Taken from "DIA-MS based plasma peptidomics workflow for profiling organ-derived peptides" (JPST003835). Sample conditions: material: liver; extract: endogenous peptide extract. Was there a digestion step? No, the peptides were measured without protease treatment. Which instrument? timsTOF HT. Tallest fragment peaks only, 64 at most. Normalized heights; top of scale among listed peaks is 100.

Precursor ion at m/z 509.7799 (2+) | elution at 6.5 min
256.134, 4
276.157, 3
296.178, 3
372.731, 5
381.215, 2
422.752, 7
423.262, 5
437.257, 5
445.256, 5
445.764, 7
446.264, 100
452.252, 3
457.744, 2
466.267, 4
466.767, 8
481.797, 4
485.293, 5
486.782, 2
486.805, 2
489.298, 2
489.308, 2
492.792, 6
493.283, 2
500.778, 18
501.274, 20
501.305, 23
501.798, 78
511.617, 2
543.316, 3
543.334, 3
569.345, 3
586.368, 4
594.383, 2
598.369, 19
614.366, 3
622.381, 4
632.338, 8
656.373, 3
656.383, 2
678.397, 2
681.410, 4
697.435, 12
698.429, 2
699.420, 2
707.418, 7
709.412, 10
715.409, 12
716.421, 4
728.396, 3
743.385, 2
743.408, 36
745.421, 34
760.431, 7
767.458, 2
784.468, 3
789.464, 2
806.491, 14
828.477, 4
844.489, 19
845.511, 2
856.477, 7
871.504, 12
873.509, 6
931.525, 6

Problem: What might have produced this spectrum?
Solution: SSVLRAEKE
Certainty: 99%

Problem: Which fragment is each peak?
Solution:
b7	743.41
y6	745.42
prec-NH3(2+)	501.27
y7	844.49
prec-H2O(2+)	500.78
b8	871.50
a7	715.41
y5	632.34
y7(2+)	422.75
y8	931.53
y8(2+)	466.27
a6	586.37
b3-H2O	256.13
y6-NH3	728.40
y2	276.16
b6	614.37

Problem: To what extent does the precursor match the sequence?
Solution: We calculate m/z 509.7800, so the error is -0.2 ppm.